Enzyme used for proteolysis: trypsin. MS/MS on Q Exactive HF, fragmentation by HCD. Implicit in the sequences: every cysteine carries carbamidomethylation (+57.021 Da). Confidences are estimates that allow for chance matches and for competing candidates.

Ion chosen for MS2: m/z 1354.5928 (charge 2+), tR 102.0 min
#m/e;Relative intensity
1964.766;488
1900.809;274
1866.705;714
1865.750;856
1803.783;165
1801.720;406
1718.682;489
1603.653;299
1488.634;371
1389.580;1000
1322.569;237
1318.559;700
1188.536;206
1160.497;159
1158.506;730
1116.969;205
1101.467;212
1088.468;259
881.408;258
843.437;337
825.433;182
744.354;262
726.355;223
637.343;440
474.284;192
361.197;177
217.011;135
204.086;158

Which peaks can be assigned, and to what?
- y2 +WR, 361.197
- y3 +L, 474.284
- y4 +Y, 637.343
- y6 +ED, 881.408
- y9 +GGY, 1158.506
- y10 +C, 1318.559
- y11 +A, 1389.580
- y12 +V, 1488.634
- y13 +D, 1603.653
- y14 +D, 1718.682
- y15 +M[Oxidation], 1865.750
- y16 +V, 1964.766
- y21^2, 1188.536
- b8, 744.354
- b9 +V, 843.437
- y16-CH4SO, 1900.809
- b8-H2O, 726.355
- b9-H2O, 825.433
- b11-NH3, 1088.468

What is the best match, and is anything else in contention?
FGQGSGPIVM[Oxidation]DDVACGGYEDYLWR
Conf.: 0.99

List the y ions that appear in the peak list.
y2, y3, y4, y6, y9, y10, y11, y12, y13, y14, y15, y16 and y21.